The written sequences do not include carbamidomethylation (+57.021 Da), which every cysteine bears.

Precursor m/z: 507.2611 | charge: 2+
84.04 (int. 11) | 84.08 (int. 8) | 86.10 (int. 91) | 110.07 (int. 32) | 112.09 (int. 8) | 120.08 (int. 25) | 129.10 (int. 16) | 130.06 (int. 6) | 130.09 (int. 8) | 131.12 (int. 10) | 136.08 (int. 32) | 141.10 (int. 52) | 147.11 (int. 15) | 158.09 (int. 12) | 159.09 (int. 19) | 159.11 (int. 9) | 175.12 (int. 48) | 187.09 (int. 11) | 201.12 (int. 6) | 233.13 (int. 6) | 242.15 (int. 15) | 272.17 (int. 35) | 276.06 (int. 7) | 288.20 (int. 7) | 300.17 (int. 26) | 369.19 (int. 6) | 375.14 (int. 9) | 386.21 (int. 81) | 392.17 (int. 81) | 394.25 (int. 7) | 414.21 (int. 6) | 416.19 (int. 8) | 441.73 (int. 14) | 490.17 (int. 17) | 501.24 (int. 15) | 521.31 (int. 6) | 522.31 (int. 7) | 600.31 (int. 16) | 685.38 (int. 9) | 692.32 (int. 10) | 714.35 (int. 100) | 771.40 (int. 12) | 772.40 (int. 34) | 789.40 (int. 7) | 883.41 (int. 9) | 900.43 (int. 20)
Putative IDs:
#1 LWNVDPNR (99%)
Modifications: none
Formula: C45H68N14O13
Precursor mass error: -1.4 ppm
Backbone bonds with an ion: 6 of 7
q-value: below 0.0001
Taxon: Toxoplasma gondii
Measured neutral mass: 1012.508 Da
Fragment ions:
175.12	y(1)
386.21	y(3)
501.24	y(4)
600.31	y(5)
714.35	y(6)
900.43	y(7)
300.17	b(2)
414.21	b(3)
158.09	y(1)-NH3
369.19	y(3)-NH3
883.41	y(7)-NH3
272.17	a(2)
86.10	imm(L/I)
112.09	imm(R-NH3)
159.09	imm(W)

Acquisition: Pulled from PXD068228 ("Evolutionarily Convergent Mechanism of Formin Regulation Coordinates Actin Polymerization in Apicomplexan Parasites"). The sample under study is from Toxoplasma gondii ME49. Sample details: strain: ME49; extract: in-gel tryptic digest. Digest: trypsin. Spectra from Orbitrap Eclipse.